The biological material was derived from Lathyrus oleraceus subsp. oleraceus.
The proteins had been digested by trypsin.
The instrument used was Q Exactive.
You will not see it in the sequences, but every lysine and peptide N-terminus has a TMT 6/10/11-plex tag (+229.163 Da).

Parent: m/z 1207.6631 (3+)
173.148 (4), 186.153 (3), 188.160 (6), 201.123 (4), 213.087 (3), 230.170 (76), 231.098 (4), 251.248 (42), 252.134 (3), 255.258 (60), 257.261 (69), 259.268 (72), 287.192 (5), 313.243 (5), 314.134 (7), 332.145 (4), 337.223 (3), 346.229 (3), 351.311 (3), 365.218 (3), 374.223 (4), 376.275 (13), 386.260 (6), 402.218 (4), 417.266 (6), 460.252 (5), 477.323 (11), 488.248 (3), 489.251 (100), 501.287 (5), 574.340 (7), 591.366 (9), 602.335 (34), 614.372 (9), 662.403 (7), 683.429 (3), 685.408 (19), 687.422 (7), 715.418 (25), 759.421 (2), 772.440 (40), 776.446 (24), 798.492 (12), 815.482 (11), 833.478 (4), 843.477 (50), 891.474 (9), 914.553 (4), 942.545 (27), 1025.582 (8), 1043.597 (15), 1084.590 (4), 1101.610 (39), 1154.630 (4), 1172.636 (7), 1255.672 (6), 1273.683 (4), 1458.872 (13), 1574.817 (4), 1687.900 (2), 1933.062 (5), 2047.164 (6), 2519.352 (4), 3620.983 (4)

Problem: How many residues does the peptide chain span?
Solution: A total of 29 residues.

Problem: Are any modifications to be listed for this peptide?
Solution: No, there is none to report.

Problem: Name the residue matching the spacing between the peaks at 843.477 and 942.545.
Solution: Observed difference: 99.068. Matching residue: valine (V). Residue mass: 99.068.

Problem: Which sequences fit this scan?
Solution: GSDILGAVTETVSDIGSSMIKPIDNANTK 0.99

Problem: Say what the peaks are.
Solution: 489.251 -> b3 | 230.170 -> whole tag | 843.477 -> b7 | 772.440 -> b6 | 1101.610 -> y8 | 602.335 -> b4 | 942.545 -> b8 | 715.418 -> b5 | 776.446 -> y5 | 1043.597 -> b9 | 376.275 -> y1 | 1458.872 -> y9 | 477.323 -> y2 | 815.482 -> a7 | 591.366 -> y3 | 891.474 -> y6 | 1025.582 -> b9-H2O | 1172.636 -> b10 | 687.422 -> a5 | 314.134 -> internal TET-H2O | 662.403 -> y4 | 574.340 -> y3-NH3 | 2047.164 -> y15 | 1255.672 -> b11-H2O | 287.192 -> b1 | 201.123 -> internal VT | 1084.590 -> y8-NH3 | 374.223 -> b2 | 231.098 -> internal TE | 1273.683 -> b11 | 1574.817 -> b14 | 914.553 -> a8 | 332.145 -> internal TET | 1154.630 -> b10-H2O | 3620.983 -> precursor | 346.229 -> a2 | 213.087 -> internal TE-H2O | 683.429 -> internal KPID | 759.421 -> y5-NH3 | 1687.900 -> b15

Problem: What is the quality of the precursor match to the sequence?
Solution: Computed m/z 1207.6602, giving +2.4 ppm error.